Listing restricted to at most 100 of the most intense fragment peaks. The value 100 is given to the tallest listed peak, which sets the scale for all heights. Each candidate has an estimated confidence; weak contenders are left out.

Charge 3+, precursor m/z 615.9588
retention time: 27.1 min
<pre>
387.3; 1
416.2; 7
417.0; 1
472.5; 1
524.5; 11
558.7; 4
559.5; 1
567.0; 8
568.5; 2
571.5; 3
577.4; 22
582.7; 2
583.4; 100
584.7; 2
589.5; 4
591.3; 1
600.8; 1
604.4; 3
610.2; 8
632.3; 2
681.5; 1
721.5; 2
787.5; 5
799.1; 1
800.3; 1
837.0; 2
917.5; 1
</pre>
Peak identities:
632.3 → y6
416.2 → b3²⁺
524.5 → b5²⁺
558.7 → b6-H3PO4²⁺
787.5 → b11-H3PO4²⁺
583.4 → parent-H3PO4³⁺
610.2 → parent-H2O³⁺
Proposed sequence: (+229.16)-EK(+229.16)DTDS(+79.97)TGSPDR
Conf.: 0.55
Not ruled out: (+229.16)-EK(+229.16)DTDSTGS(+79.97)PDR - 0.25; (+229.16)-EK(+229.16)DT(+79.97)DSTGSPDR - 0.05
Taxon: Mus musculus
Neutral mass: 1844.855 Da

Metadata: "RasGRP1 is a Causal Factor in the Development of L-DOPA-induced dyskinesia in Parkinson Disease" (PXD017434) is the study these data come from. Biological source: Mus musculus. Digestion enzyme: trypsin. These are CID spectra acquired on Orbitrap Fusion. Fragments were measured at unit resolution, so match them within 0.5 m/z.